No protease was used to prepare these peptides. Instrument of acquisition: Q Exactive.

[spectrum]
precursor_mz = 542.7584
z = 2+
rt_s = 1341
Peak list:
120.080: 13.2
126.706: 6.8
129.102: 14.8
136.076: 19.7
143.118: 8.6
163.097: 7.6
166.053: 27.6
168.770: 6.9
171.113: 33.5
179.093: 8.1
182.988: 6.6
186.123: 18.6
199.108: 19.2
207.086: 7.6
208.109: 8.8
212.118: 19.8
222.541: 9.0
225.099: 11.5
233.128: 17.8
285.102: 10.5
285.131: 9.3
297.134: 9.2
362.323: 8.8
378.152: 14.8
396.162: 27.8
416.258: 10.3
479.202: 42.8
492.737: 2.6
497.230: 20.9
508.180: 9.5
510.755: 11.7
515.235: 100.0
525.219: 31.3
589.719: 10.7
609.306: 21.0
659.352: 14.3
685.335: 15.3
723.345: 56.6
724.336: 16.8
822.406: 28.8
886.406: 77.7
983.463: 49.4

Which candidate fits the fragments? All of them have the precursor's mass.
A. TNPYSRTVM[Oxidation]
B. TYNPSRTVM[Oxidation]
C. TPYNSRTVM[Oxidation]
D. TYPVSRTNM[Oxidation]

It's C: TPYNSRTVM[Oxidation]. Matched b and y ions: 3 for A, 3 for B, 6 for C and 3 for D.

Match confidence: almost certain, 99%
Labelled peaks: 136.076 -> imm. Y | 166.053 -> y1 | 171.113 -> a2 | 199.108 -> b2 | 609.306 -> y5 | 659.352 -> y6-64 | 723.345 -> y6 | 822.406 -> y7-64 | 886.406 -> y7 | 983.463 -> y8